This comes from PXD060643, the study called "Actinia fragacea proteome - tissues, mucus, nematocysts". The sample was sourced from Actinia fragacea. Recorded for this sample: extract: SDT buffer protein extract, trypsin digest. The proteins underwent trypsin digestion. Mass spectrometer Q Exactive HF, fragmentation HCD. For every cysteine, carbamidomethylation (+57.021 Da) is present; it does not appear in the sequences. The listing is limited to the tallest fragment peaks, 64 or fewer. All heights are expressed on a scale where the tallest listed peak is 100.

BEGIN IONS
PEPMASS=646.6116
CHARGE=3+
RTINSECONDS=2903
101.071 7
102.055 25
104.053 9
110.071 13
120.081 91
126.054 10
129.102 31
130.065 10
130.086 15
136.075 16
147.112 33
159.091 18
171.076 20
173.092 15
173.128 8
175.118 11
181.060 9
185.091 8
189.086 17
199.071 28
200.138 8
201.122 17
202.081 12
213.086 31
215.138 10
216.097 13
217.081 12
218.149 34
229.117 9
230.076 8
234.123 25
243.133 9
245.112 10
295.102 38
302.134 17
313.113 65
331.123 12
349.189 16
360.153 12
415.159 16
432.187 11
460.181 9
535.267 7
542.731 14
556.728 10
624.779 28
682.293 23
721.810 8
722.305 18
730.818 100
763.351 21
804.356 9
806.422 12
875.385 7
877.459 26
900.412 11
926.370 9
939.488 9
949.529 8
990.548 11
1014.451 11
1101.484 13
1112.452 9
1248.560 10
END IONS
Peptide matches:
#1 ESNFPDFSNHNNWMAK: 99%
Modifications: none
Formula: C85H116N24O27S
Calculated monoisotopic mass: 1936.8162 Da
Bonds covered: 13 of 15
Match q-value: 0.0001
Protein match: creatine kinase (LOC116295265, A0A6P8I1Y8)
Measured neutral mass: 1936.813 Da
Specificity: one end was not made by the enzyme
Order taken from the database: E1-S2
Annotation:
a1 102.055
immonium M 104.053
immonium H 110.071
immonium F 120.081
y1-H2O 129.102
y1-NH3 130.086
y1 147.112
immonium W 159.091
int(PD-CO) 185.091
a2 189.086
b2-H2O 199.071
y2-H2O 200.138
y2-NH3 201.122
int(SN) 202.081
int(PD) 213.086
b2 217.081
y2 218.149
b3-H2O 313.113
b3 331.123
y3 349.189
int(FPD) 360.153
b4-H2O 460.181
y4 535.267
y9-NH3++ 542.731
y10++ 624.779
y11++ 682.293
y12-H2O++ 721.810
y12-NH3++ 722.305
y12++ 730.818
y6 763.351
y13++ 804.356
y7 900.412
y8 1014.451
y9 1101.484
y10 1248.560